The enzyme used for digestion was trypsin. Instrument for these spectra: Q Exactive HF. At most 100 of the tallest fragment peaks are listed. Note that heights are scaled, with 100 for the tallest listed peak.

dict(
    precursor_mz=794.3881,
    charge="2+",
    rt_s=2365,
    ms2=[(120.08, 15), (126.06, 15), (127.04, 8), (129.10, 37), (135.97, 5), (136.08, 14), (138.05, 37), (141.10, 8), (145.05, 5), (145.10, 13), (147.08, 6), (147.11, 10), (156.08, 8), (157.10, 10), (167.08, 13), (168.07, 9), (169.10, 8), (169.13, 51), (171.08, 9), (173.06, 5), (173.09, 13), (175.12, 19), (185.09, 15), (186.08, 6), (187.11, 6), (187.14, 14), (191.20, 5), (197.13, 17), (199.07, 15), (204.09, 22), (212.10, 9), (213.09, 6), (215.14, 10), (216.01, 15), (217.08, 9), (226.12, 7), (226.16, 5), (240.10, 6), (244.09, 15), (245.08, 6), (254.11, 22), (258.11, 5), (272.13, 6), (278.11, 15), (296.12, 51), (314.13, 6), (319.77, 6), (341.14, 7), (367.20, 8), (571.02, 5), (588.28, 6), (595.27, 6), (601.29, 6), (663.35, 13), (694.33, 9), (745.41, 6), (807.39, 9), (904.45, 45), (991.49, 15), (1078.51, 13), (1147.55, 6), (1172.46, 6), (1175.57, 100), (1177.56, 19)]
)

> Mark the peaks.
175.12 y1; 663.35 y5; 807.39 y7; 904.45 y8; 991.49 y9; 1078.51 y10; 1175.57 y11; 588.28 y11^2; 217.08 b2; 314.13 b3; 199.07 b2-H2O; 296.12 b3-H2O; 136.08 immonium Y

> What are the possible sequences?
ESPVPSSPGSPYVER (confident)